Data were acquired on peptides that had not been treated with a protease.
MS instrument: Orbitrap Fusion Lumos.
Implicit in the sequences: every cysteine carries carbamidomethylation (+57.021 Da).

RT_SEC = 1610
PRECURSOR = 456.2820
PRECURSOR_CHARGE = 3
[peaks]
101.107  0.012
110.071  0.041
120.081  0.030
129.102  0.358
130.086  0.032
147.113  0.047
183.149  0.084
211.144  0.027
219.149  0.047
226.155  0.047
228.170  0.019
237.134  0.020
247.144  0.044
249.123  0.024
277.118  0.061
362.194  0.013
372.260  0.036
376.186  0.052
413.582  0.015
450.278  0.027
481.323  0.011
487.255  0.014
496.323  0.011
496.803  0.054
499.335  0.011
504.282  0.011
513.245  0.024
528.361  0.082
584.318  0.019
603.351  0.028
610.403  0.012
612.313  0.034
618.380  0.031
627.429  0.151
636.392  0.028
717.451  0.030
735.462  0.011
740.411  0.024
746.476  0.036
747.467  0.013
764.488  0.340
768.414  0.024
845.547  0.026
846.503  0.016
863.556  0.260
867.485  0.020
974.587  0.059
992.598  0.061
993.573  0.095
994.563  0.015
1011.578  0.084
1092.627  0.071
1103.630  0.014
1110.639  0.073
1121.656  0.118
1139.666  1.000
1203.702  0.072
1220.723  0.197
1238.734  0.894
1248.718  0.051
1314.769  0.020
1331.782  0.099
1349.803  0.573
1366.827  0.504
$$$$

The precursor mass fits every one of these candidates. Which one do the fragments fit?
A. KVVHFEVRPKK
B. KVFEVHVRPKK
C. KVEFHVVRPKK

Answer: B
b and y ions matched to peaks: 10 for A, 16 for B and 12 for C.

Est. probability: 99%
Marked peaks:
- a1, 101.107
- H immonium, 110.071
- F immonium, 120.081
- y1-H2O, 129.102
- y1-NH3, 130.086
- y1, 147.113
- b2-NH3, 211.144
- internal-VF-CO, 219.149
- internal-PK, 226.155
- b2, 228.170
- internal-VH, 237.134
- internal-VF, 247.144
- internal-FE-CO, 249.123
- internal-FE, 277.118
- b6-NH3++, 362.194
- y3, 372.260
- internal-VFE, 376.186
- y10+++, 413.582
- prec-H2O+++, 450.278
- internal-VRPK, 481.323
- b4-NH3, 487.255
- y8++, 496.803
- b4, 504.282
- internal-FEVH, 513.245
- y4, 528.361
- b5, 603.351
- y5-NH3, 610.403
- y5, 627.429
- b6, 740.411
- y6-NH3, 747.467
- y6, 764.488
- y7, 863.556
- y8-H2O, 974.587
- y8, 992.598
- b9, 1092.627
- y9-H2O, 1121.656
- y9, 1139.666
- b10-NH3, 1203.702
- b10, 1220.723
- y10, 1238.734
- prec, 1366.827